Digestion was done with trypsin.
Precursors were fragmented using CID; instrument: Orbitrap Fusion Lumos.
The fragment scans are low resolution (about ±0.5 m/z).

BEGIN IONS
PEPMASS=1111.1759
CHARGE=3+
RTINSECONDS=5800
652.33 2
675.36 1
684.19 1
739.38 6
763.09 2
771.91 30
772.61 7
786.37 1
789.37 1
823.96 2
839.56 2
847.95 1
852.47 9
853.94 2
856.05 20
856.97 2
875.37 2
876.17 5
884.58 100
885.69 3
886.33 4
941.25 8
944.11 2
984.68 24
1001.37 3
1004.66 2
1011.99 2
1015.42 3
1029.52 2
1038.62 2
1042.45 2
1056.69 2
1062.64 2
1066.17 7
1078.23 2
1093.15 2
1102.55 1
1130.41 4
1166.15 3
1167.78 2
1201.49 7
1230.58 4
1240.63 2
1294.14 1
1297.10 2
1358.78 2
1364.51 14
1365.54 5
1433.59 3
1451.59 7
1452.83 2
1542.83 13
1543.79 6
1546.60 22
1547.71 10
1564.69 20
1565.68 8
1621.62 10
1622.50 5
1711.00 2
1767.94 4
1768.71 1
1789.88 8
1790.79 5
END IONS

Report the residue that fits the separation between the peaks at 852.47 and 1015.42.
A difference of 162.95 is observed; it matches tyrosine (Y), residue mass 163.06.

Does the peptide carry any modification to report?
Yes, the peptide bears oxidation on M26 and a TMT 6/10/11-plex tag on K28.

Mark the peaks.
m/z 739.38: y(4)
m/z 852.47: y(5)
m/z 1015.42: y(6)
m/z 1230.58: y(8)
m/z 1542.83: y(11)
m/z 771.91: y(11)^2
m/z 856.05: y(13)^2
m/z 1767.94: y(14)
m/z 884.58: y(14)^2
m/z 941.25: y(15)^2
m/z 984.68: y(16)^2
m/z 1066.17: y(17)^2
m/z 1166.15: y(19)^2
m/z 886.33: b(8)
m/z 1001.37: b(9)
m/z 1130.41: b(10)
m/z 1201.49: b(11)
m/z 1364.51: b(12)
m/z 1451.59: b(13)
m/z 1564.69: b(14)
m/z 1621.62: b(15)
m/z 1789.88: b(17)
m/z 1240.63: b(23)^2
m/z 1297.10: b(24)^2
m/z 1433.59: b(13)-H2O
m/z 1546.60: b(14)-H2O
m/z 1365.54: b(12) M+1
m/z 1543.79: y(11) M+1
m/z 1547.71: b(14)-H2O M+1
m/z 1622.50: b(15) M+1
m/z 1790.79: b(17) M+1

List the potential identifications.
NSMHVDMADEAYSIGPAPSQQSYLSM[Oxidation]EK[TMT6plex]
Probability correct: 0.99

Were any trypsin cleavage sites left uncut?
No missed cleavages.

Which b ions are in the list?
b8, b9, b10, b11, b12, b13, b14, b15, b17, b23 and b24.

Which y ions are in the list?
y4, y5, y6, y8, y11, y13, y14, y15, y16, y17 and y19.

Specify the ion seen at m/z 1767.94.
The ion y(14) gives the peak at m/z 1767.94; it corresponds to the last 14 residues (GPAPSQQSYLSMEK), charge 1+.